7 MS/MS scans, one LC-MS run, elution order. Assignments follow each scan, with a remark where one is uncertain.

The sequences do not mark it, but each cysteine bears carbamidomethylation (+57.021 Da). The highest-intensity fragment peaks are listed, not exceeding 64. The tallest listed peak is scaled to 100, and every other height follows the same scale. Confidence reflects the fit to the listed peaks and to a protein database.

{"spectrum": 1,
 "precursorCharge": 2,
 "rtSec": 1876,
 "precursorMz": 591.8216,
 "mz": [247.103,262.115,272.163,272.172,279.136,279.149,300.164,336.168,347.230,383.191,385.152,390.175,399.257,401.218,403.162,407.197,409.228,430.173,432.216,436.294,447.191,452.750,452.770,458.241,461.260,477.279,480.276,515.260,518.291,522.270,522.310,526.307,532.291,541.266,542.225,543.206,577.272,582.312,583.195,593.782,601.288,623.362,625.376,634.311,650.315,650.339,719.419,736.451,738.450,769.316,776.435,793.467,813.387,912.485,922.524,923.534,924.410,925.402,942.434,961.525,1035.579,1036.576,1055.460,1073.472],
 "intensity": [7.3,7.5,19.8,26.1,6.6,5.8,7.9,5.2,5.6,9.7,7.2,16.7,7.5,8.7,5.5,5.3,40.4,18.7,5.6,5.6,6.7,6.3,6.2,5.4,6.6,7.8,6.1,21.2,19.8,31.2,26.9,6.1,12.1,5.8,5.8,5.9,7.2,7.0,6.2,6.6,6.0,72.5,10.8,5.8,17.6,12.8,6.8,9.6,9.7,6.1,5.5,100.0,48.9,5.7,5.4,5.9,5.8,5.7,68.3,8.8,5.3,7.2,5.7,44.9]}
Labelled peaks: -
Ranking: none found
Neutral mass: 1181.629 Da

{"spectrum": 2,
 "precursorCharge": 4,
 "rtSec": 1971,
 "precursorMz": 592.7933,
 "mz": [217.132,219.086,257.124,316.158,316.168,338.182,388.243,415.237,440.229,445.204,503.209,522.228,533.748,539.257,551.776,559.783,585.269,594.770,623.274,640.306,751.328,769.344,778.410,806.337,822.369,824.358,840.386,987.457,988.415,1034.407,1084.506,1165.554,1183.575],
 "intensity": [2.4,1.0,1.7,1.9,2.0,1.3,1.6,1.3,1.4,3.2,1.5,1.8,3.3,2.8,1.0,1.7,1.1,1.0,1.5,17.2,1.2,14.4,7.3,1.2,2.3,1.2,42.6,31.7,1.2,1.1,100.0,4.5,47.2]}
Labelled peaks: -
Ranking: not identified
Neutral mass: 2367.144 Da
Part of the spectrum fits: VPFAETNSYR [z=2] - y2 (338.182), b4 (415.237), y4 (539.257), y5 (640.306), y6 (769.344), y7 (840.386), y8 (987.457), y9 (1084.506)

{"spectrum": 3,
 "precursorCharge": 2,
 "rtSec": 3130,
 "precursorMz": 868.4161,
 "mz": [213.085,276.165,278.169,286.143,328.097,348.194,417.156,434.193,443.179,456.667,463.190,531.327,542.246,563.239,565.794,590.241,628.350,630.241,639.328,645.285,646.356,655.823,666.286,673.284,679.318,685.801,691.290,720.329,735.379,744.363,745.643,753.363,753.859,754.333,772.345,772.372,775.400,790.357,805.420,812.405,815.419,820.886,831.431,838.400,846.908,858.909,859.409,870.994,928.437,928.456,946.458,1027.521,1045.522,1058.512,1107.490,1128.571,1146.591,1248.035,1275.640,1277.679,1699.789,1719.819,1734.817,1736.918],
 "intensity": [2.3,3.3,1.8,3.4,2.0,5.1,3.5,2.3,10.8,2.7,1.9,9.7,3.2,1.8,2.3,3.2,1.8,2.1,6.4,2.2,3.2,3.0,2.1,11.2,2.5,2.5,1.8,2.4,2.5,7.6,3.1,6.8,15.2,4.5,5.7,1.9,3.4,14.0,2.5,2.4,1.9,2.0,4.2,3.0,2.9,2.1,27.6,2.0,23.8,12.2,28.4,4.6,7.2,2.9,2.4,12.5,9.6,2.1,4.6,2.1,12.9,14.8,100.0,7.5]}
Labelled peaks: -
Ranking: none found
Neutral mass: 1734.818 Da

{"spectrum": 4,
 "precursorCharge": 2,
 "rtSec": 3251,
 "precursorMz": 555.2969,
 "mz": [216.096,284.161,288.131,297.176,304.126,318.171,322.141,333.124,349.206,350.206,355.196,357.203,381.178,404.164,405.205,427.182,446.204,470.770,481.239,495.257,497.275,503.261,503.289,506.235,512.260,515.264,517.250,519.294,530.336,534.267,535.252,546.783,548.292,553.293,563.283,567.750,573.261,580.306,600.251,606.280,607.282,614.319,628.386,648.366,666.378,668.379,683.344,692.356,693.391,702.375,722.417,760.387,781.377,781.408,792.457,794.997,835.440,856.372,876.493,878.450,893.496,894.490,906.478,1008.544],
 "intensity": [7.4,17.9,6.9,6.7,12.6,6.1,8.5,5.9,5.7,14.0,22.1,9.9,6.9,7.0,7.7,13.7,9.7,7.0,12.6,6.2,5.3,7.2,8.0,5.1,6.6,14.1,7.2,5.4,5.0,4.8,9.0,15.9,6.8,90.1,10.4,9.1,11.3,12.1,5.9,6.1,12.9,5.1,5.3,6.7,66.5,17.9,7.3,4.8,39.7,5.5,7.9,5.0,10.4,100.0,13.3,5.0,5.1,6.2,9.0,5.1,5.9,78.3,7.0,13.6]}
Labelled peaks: -
Ranking: not identified
Neutral mass: 1108.579 Da

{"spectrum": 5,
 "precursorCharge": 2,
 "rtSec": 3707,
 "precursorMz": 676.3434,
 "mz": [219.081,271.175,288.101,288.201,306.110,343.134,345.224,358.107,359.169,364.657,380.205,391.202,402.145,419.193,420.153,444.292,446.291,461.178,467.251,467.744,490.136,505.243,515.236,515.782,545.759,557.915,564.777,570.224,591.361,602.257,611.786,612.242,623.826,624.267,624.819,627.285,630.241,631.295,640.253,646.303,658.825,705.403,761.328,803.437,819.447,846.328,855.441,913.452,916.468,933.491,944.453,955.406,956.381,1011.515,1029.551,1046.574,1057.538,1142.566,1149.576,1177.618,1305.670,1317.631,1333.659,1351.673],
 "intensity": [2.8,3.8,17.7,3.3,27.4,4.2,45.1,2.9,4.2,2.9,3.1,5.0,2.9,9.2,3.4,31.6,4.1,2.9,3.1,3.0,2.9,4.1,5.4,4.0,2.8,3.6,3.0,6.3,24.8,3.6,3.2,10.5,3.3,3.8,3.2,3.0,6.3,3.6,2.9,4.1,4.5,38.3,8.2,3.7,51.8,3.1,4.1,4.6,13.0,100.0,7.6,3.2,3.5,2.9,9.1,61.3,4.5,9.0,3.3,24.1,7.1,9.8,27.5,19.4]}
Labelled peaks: -
Ranking: no peptide assigned
Neutral mass: 1350.672 Da

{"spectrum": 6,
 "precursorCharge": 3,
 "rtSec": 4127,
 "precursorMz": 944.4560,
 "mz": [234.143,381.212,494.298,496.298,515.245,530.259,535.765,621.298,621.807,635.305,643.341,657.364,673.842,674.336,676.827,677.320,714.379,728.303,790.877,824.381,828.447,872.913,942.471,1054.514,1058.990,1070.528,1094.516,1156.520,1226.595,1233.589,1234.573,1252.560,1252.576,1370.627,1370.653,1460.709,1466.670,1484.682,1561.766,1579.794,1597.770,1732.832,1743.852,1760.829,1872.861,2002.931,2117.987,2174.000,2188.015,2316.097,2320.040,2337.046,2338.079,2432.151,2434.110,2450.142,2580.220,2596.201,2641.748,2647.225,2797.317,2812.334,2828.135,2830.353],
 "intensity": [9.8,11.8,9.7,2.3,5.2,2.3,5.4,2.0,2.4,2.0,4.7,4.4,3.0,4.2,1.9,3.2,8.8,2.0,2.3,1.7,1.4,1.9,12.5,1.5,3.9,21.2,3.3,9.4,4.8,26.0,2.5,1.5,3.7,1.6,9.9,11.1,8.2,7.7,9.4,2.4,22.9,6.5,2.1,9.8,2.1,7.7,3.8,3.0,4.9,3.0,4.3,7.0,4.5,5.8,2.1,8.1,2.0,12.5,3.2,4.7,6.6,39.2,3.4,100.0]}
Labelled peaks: -
Ranking: no peptide assigned
Neutral mass: 2830.346 Da
Part of the spectrum fits: IADNTKPDGEDITNLYQNNGYLFSK [z=3] - y2 (234.143), y3 (381.212), y4 (494.298), b5 (515.245), b6 (643.341), y5 (657.364), y6 (714.379), y8 (942.471), y9 (1070.528), y10 (1233.589), y12 (1460.709), b14 (1484.682), y13 (1561.766), b15 (1597.770), b16 (1760.829), b18 (2002.931), b20 (2174.000), y19 (2188.015), b22 (2450.142)

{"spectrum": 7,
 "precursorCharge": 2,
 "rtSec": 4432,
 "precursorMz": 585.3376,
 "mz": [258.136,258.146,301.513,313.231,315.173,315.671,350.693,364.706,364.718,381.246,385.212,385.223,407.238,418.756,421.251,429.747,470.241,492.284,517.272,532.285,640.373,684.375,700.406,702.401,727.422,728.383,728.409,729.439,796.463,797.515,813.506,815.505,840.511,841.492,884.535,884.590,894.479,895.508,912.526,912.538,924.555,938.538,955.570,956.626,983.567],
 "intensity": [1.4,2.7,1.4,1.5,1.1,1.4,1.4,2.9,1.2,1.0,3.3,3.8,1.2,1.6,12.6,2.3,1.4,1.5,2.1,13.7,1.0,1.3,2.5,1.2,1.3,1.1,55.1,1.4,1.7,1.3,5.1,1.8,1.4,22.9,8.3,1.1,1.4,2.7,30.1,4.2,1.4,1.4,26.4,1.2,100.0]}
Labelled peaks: -
Ranking: no reliable match
Neutral mass: 1168.661 Da

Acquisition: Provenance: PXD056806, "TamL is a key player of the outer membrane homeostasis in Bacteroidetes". The material is from Flavobacterium johnsoniae. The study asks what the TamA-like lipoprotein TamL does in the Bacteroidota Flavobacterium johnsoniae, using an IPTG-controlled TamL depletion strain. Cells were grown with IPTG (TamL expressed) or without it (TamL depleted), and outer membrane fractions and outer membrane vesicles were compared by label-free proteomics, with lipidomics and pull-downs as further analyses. Recorded for this sample: medium: CYE medium. Digest: trypsin. The instrument was timsTOF Pro.